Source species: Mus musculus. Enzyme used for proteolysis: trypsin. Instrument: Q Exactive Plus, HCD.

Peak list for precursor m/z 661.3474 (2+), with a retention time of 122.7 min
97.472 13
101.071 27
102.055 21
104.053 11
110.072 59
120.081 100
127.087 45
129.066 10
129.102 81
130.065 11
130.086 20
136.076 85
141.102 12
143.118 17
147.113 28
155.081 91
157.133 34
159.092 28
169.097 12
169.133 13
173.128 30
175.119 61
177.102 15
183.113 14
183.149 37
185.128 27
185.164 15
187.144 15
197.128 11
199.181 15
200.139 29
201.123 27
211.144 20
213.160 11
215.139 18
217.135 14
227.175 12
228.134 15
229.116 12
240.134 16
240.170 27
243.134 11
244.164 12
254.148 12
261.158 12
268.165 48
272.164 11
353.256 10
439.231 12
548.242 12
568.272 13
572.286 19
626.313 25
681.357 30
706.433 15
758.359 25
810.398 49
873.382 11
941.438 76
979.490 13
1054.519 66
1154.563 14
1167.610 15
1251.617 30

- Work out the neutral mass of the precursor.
  Evaluating 2 × (m/z − 1.00728) gives 1320.680 Da.

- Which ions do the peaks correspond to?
  175.119: y_1
439.231: y_3
568.272: y_4
681.357: y_5
810.398: y_6
941.438: y_7
1054.519: y_8
1167.610: y_9
155.081: b_2
268.165: b_3
127.087: a_2
240.170: a_3
102.055: imm E
104.053: imm M
136.076: imm Y

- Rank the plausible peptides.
  GPILMELQ(+0.98)TYR
ID confidence: 0.99

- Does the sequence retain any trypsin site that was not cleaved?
  None were missed.

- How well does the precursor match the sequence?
  +4.1 ppm, based on a calculated m/z of 661.3447.

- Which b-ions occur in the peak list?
  b2 and b3.

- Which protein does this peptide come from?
  Pyruvate dehydrogenase E1 component subunit alpha, somatic form, mitochondrial (Pdha1, P35486), residues 278 to 288.